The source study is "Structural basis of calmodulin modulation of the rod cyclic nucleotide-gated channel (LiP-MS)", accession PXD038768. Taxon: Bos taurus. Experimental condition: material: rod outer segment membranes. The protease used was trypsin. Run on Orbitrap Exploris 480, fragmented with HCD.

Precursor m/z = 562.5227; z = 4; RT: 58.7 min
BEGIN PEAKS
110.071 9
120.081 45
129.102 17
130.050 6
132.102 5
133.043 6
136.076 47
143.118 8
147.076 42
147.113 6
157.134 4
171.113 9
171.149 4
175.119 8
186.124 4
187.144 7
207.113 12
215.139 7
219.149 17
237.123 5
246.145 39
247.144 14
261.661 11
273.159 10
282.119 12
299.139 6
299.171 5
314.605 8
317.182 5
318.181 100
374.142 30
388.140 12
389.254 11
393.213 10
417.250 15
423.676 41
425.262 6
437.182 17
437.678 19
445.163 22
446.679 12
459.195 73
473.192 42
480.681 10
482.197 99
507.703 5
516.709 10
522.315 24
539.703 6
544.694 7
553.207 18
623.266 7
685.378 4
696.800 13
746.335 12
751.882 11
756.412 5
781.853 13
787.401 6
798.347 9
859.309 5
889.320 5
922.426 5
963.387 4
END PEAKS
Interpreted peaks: 175.119 is y1 +R, 425.262 is y3 +HL, 522.315 is y4 +P, 261.661 is y4++, 685.378 is y5 +Y, 756.412 is y6 +A, 282.119 is b2 +SH[Carbamidomethyl], 623.266 is b10++, 696.800 is b11++ +F, 746.335 is b12++ +V, 781.853 is b13++ +A, 318.181 is internal FVA, 110.071 is imm H, 120.081 is imm F, 136.076 is imm Y
Interpretation: SH[Carbamidomethyl]HGEEERPEFVAYPHLR (very weak)
Neutral mass: 2246.062 Da